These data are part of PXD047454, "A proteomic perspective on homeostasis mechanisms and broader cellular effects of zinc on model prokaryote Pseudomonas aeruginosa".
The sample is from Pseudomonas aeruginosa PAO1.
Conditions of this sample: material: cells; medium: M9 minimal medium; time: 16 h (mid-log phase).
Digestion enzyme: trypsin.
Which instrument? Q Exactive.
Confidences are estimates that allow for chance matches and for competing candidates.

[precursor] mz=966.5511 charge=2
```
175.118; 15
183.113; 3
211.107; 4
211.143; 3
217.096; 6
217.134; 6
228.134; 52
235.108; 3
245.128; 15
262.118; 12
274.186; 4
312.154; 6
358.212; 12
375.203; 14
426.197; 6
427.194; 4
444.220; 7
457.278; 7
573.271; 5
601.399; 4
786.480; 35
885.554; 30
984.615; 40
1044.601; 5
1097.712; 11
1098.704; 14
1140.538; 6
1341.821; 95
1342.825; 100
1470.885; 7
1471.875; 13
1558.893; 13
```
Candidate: LNFSEPFIVVGQTLLVR, probability 0.99
Modifications: none; Elemental formula: C91H146N22O24; Theoretical neutral mass: 1931.0880 Da; Mass error: -0.2 ppm; Intensity explained: 87%; Bond coverage: 11 of 16; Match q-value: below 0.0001; Source protein: Probable binding protein component of ABC transporter (PA5076, Q9HUA7); Residues: 111-127; Organism: Pseudomonas aeruginosa; Precursor neutral mass: 1931.088 Da
Ions assigned: 175.12 [y1]; 274.19 [y2]; 601.40 [y5]; 786.48 [y7]; 885.55 [y8]; 984.62 [y9]; 1097.71 [y10]; 1341.82 [y12]; 1470.89 [y13]; 228.13 [b2]; 375.20 [b3]; 211.11 [b2-NH3]; 444.22 [b4-H2O]; 573.27 [b5-H2O]; 217.10 [FS-H2O internal]; 217.13 [PF-CO internal]; 235.11 [FS internal]; 245.13 [PF internal]; 262.12 [NF internal]; 358.21 [PFI internal]; 457.28 [PFIV internal]; 1342.83 [y12 isotope]